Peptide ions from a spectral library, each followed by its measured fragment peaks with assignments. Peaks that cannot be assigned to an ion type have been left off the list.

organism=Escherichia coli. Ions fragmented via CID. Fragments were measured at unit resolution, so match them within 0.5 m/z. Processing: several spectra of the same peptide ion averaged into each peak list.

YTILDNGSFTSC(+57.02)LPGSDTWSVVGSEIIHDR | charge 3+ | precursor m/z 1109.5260
MZ: 427.30 intensity: 3 ion: y3
MZ: 540.30 intensity: 5 ion: y4
MZ: 653.50 intensity: 4 ion: y5
MZ: 782.50 intensity: 3 ion: y6
MZ: 879.50 intensity: 4 ion: y16^2
MZ: 918.90 intensity: 8 ion: y17-H2O^2
MZ: 926.50 intensity: 35 ion: y8
MZ: 927.90 intensity: 100 ion: y17^2
MZ: 984.20 intensity: 19 ion: y27^3 or y18^2
MZ: 1025.60 intensity: 23 ion: y9
MZ: 1026.60 intensity: 14 ion: y9 iso1
MZ: 1064.50 intensity: 19 ion: y19^2
MZ: 1158.70 intensity: 30 ion: y21^2
MZ: 1232.30 intensity: 37 ion: y22^2
MZ: 1275.50 intensity: 22 ion: y23^2
MZ: 1304.30 intensity: 41 ion: y24^2
MZ: 1361.30 intensity: 39 ion: y25^2
MZ: 1418.80 intensity: 46 ion: y26^2
MZ: 1472.50 intensity: 6 ion: b13
MZ: 1475.40 intensity: 23 ion: y27^2
MZ: 1532.10 intensity: 9 ion: y28^2
MZ: 1854.80 intensity: 10 ion: y17
MZ: 1855.80 intensity: 6 ion: y17 iso1
Estimated probability: 0.99

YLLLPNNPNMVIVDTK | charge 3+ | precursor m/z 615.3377
MZ: 277.10 intensity: 3 ion: b2
MZ: 363.20 intensity: 2 ion: y3
MZ: 462.20 intensity: 9 ion: y4
MZ: 503.00 intensity: 24 ion: b4
MZ: 508.90 intensity: 21 ion: y9^2
MZ: 520.30 intensity: 3 ion: b9^2
MZ: 575.20 intensity: 24 ion: y5
MZ: 576.30 intensity: 6 ion: y5 iso1
MZ: 585.90 intensity: 15 ion: b10^2
MZ: 671.40 intensity: 100 ion: y12^2
MZ: 674.30 intensity: 13 ion: y6
MZ: 675.30 intensity: 3 ion: y6 iso1
MZ: 691.70 intensity: 7 ion: b12^2
MZ: 728.00 intensity: 8 ion: y13^2
MZ: 741.50 intensity: 4 ion: b13^2
MZ: 784.60 intensity: 11 ion: y14^2
MZ: 805.40 intensity: 4 ion: y7
MZ: 828.30 intensity: 7 ion: b7
MZ: 1039.30 intensity: 4 ion: b9
MZ: 1269.50 intensity: 2 ion: b11
Estimated probability: 0.99

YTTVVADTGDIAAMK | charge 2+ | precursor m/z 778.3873
MZ: 348.00 intensity: 8 ion: b3-H2O
MZ: 349.30 intensity: 15 ion: y3
MZ: 420.30 intensity: 15 ion: y4
MZ: 447.00 intensity: 18 ion: b4-H2O
MZ: 465.00 intensity: 9 ion: b4
MZ: 533.20 intensity: 8 ion: y5
MZ: 546.10 intensity: 21 ion: b5-H2O or y11^2
MZ: 564.10 intensity: 15 ion: b5
MZ: 617.20 intensity: 18 ion: b6-H2O
MZ: 618.30 intensity: 7 ion: b6-H2O iso1
MZ: 635.10 intensity: 12 ion: b6
MZ: 646.30 intensity: 7 ion: y13^2
MZ: 705.30 intensity: 32 ion: y7
MZ: 706.30 intensity: 12 ion: y7 iso1
MZ: 750.20 intensity: 11 ion: b7
MZ: 806.30 intensity: 23 ion: y8
MZ: 807.40 intensity: 10 ion: y8 iso1
MZ: 833.40 intensity: 8 ion: b8-H2O
MZ: 851.20 intensity: 12 ion: b8
MZ: 903.30 intensity: 7 ion: y9-H2O
MZ: 921.30 intensity: 56 ion: y9
MZ: 922.40 intensity: 25 ion: y9 iso1
MZ: 974.30 intensity: 12 ion: y10-H2O
MZ: 992.30 intensity: 100 ion: y10
MZ: 1073.30 intensity: 8 ion: y11-H2O
MZ: 1091.40 intensity: 70 ion: y11
MZ: 1092.40 intensity: 37 ion: y11 iso1
MZ: 1118.30 intensity: 7 ion: b11-H2O
MZ: 1136.40 intensity: 8 ion: b11
MZ: 1189.40 intensity: 8 ion: b12-H2O
MZ: 1190.60 intensity: 11 ion: y12
MZ: 1191.70 intensity: 7 ion: y12 iso1
MZ: 1207.30 intensity: 11 ion: b12
MZ: 1208.40 intensity: 8 ion: b12 iso1
MZ: 1278.30 intensity: 7 ion: b13
MZ: 1291.60 intensity: 8 ion: y13
MZ: 1409.40 intensity: 7 ion: b14
MZ: 1410.50 intensity: 8 ion: b14 iso1
Estimated probability: 0.99

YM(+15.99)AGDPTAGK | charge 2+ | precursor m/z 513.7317
MZ: 311.20 intensity: 23 ion: b2
MZ: 382.20 intensity: 9 ion: b3
MZ: 383.20 intensity: 2 ion: b3 iso1
MZ: 432.30 intensity: 8 ion: y9^2
MZ: 455.30 intensity: 6 ion: y5-H2O
MZ: 473.30 intensity: 43 ion: y5
MZ: 474.40 intensity: 9 ion: y5 iso1
MZ: 504.70 intensity: 53 ion: precursor-H2O^2
MZ: 554.10 intensity: 21 ion: b5
MZ: 555.10 intensity: 5 ion: b5 iso1
MZ: 588.30 intensity: 4 ion: y6
MZ: 645.30 intensity: 23 ion: y7
MZ: 646.30 intensity: 6 ion: y7 iso1
MZ: 716.30 intensity: 100 ion: y8
MZ: 717.30 intensity: 30 ion: y8 iso1
MZ: 752.30 intensity: 2 ion: b7
MZ: 823.40 intensity: 3 ion: b8
MZ: 863.40 intensity: 3 ion: y9
MZ: 864.40 intensity: 2 ion: y9 iso1
Estimated probability: 0.99

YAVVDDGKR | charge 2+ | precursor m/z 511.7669
MZ: 175.10 intensity: 4 ion: y1
MZ: 207.00 intensity: 23 ion: a2
MZ: 235.00 intensity: 38 ion: b2
MZ: 334.00 intensity: 19 ion: b3
MZ: 345.10 intensity: 6 ion: y6^2
MZ: 360.20 intensity: 15 ion: y3
MZ: 361.30 intensity: 3 ion: y3 iso1
MZ: 394.80 intensity: 100 ion: y7^2
MZ: 430.30 intensity: 26 ion: y8^2
MZ: 433.10 intensity: 5 ion: b4
MZ: 434.30 intensity: 2 ion: b4 iso1
MZ: 475.20 intensity: 27 ion: y4
MZ: 476.20 intensity: 6 ion: y4 iso1
MZ: 502.90 intensity: 25 ion: precursor-H2O^2
MZ: 548.20 intensity: 5 ion: b5
MZ: 590.20 intensity: 69 ion: y5
MZ: 591.20 intensity: 16 ion: y5 iso1
MZ: 663.10 intensity: 3 ion: b6
MZ: 671.30 intensity: 3 ion: y6-H2O
MZ: 689.30 intensity: 92 ion: y6
MZ: 690.30 intensity: 27 ion: y6 iso1
MZ: 720.20 intensity: 2 ion: b7
MZ: 788.30 intensity: 49 ion: y7
MZ: 789.40 intensity: 17 ion: y7 iso1
MZ: 848.40 intensity: 3 ion: b8
MZ: 859.30 intensity: 4 ion: y8
Estimated probability: 0.99

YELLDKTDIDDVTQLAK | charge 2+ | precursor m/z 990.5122
MZ: 293.10 intensity: 12 ion: b2
MZ: 331.10 intensity: 6 ion: y3
MZ: 406.10 intensity: 17 ion: b3
MZ: 519.20 intensity: 9 ion: b4
MZ: 560.20 intensity: 19 ion: y5
MZ: 634.20 intensity: 25 ion: b5
MZ: 635.10 intensity: 7 ion: b5 iso1
MZ: 659.30 intensity: 43 ion: y6
MZ: 660.40 intensity: 13 ion: y6 iso1
MZ: 673.90 intensity: 16 ion: y12^2
MZ: 731.30 intensity: 14 ion: y13^2
MZ: 762.20 intensity: 16 ion: b6
MZ: 774.30 intensity: 55 ion: y7
MZ: 775.40 intensity: 17 ion: y7 iso1
MZ: 787.70 intensity: 22 ion: y14^2
MZ: 835.50 intensity: 20 ion: y15-H2O^2 or a7
MZ: 844.50 intensity: 100 ion: y15^2
MZ: 863.30 intensity: 25 ion: b7
MZ: 864.40 intensity: 12 ion: b7 iso1
MZ: 889.30 intensity: 36 ion: y8
MZ: 890.30 intensity: 11 ion: y8 iso1
MZ: 960.20 intensity: 8 ion: b8-H2O
MZ: 978.30 intensity: 34 ion: b8
MZ: 979.30 intensity: 15 ion: b8 iso1
MZ: 981.50 intensity: 15 ion: precursor-H2O^2
MZ: 1002.30 intensity: 8 ion: y9
MZ: 1091.40 intensity: 21 ion: b9
MZ: 1092.30 intensity: 9 ion: b9 iso1
MZ: 1117.30 intensity: 47 ion: y10
MZ: 1118.30 intensity: 24 ion: y10 iso1
MZ: 1206.30 intensity: 35 ion: b10
MZ: 1207.30 intensity: 18 ion: b10 iso1
MZ: 1218.30 intensity: 87 ion: y11
MZ: 1219.30 intensity: 44 ion: y11 iso1
MZ: 1321.30 intensity: 31 ion: b11
MZ: 1322.40 intensity: 14 ion: b11 iso1
MZ: 1328.30 intensity: 6 ion: y12-H2O
MZ: 1346.40 intensity: 51 ion: y12
MZ: 1347.40 intensity: 29 ion: y12 iso1
MZ: 1420.40 intensity: 14 ion: b12
MZ: 1421.30 intensity: 7 ion: b12 iso1
MZ: 1444.40 intensity: 7 ion: y13-NH3
MZ: 1461.40 intensity: 39 ion: y13
MZ: 1462.40 intensity: 24 ion: y13 iso1
MZ: 1649.50 intensity: 8 ion: b14
Estimated probability: 0.99